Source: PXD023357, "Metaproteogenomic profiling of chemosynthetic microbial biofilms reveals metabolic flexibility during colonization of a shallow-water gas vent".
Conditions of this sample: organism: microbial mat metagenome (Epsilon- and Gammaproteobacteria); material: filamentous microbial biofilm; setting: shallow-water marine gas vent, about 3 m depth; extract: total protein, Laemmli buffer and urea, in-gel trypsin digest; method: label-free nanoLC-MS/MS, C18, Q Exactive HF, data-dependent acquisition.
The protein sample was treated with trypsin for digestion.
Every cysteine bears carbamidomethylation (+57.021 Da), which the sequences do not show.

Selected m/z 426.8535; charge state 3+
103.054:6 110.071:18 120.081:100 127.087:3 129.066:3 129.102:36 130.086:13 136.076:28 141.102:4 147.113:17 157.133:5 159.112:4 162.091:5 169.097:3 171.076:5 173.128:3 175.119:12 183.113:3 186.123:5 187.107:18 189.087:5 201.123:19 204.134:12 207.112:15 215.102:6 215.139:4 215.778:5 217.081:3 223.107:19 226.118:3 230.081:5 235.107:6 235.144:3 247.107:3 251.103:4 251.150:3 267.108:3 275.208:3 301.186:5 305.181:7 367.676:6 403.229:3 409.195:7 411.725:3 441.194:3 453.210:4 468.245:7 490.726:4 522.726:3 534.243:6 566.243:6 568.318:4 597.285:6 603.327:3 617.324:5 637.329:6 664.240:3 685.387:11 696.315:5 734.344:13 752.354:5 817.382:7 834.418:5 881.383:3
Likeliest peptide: FSYM(ox)HEYTGK
Reliability: secure
Other candidates: none
Formula: C58H79N13O18S | Calculated mass: 1277.5387 Da | Precursor error: -0.0 ppm | Backbone bonds with an ion: 9 of 9 | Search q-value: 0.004 | Neutral mass: 1277.539 Da | Residues whose order the peaks leave open: none
Matched peaks:
103.054 6 none
110.071 18 immonium H
120.081 100 immonium F
127.087 3 none
129.066 3 none
129.102 36 y1-H2O
130.086 13 y1-NH3
136.076 28 immonium Y
141.102 4 none
147.113 17 y1
157.133 5 none
159.112 4 none
162.091 5 none
169.097 3 none
171.076 5 none
173.128 3 none
175.119 12 none
183.113 3 none
186.123 5 y2-H2O
187.107 18 y2-NH3
189.087 5 none
201.123 19 none
204.134 12 y2
207.112 15 a2
215.102 6 none
215.139 4 none
215.778 5 none
217.081 3 none
223.107 19 internal SY-CO
226.118 3 none
230.081 5 none
235.107 6 b2
235.144 3 none
247.107 3 none
251.103 4 internal SY
251.150 3 none
267.108 3 internal HE
275.208 3 none
301.186 5 none
305.181 7 y3
367.676 6 y6++
403.229 3 none
409.195 7 y7-CH4SO++
411.725 3 none
441.194 3 y7++
453.210 4 none
468.245 7 y4
490.726 4 y8-CH4SO++
522.726 3 y8++
534.243 6 y9-CH4SO++
566.243 6 y9++
568.318 4 none
597.285 6 y5
603.327 3 none
617.324 5 none
637.329 6 none
664.240 3 none
685.387 11 none
696.315 5 none
734.344 13 y6
752.354 5 none
817.382 7 y7-CH4SO
834.418 5 none
881.383 3 y7